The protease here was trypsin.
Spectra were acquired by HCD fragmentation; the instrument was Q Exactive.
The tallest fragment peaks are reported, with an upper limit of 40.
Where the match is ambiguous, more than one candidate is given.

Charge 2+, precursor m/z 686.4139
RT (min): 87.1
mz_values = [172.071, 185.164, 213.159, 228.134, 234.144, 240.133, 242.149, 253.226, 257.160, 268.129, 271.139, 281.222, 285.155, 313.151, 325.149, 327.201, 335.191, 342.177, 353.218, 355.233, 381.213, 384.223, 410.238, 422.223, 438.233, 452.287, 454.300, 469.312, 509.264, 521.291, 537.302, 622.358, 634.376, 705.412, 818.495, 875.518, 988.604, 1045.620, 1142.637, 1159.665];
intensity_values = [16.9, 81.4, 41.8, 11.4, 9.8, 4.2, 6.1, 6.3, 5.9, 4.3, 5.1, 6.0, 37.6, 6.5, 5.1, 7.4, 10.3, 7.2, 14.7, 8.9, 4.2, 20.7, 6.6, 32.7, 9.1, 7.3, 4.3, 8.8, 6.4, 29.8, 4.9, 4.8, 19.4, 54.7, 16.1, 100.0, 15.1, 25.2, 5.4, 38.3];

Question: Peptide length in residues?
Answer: 14 residues.

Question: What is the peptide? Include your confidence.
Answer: VLNGLGIAIVSTSK
Confidence: 99%

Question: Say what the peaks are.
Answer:
mz,ion
172.071,int NG
185.164,a2
213.159,b2
228.134,int LN
234.144,y2
242.149,int GIA
285.155,int LNG
327.201,b3
335.191,y3
342.177,int NGLG
355.233,int LGIA
384.223,b4
422.223,y4
521.291,y5
537.302,b6-NH3
634.376,y6
705.412,y7
818.495,y8
875.518,y9
988.604,y10
1045.620,y11
1142.637,y12-NH3
1159.665,y12

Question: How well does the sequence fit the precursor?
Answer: Theoretical m/z 686.4139; mass error 0.0 ppm.

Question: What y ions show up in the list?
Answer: y2, y3, y4, y5, y6, y7, y8, y9, y10, y11 and y12.